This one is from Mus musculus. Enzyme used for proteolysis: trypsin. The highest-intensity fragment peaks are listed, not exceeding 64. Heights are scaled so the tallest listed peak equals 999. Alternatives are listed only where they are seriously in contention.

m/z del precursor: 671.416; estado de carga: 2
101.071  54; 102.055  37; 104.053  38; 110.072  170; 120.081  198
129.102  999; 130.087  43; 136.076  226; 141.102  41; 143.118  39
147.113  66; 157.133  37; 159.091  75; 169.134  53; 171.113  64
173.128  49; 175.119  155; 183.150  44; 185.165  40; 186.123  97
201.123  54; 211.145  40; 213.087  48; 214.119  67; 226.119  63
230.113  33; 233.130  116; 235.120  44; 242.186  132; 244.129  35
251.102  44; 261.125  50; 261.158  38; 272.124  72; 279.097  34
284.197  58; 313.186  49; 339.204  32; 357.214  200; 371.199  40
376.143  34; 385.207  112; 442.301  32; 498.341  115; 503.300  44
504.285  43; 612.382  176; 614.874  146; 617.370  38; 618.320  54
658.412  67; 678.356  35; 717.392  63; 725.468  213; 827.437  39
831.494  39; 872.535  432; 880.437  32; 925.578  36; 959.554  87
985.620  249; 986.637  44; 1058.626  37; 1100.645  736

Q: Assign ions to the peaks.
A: 175.119 y1+ | 498.341 y4+ | 612.382 y5+ | 725.468 y6+ | 872.535 y7+ | 985.620 y8+ | 1100.645 y9+ | 614.874 y10++ | 242.186 b2+ | 357.214 b3+ | 617.370 b5+ | 339.204 b3-H2O+ | 183.150 int(PL-CO) | 211.145 int(PL) | 244.129 int(KD) | 261.158 int(IF) | 504.285 int(KDIF) | 120.081 immonium F

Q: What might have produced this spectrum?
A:
#1 IKDIFINPLIR [99%]

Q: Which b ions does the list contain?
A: b2, b3 and b5.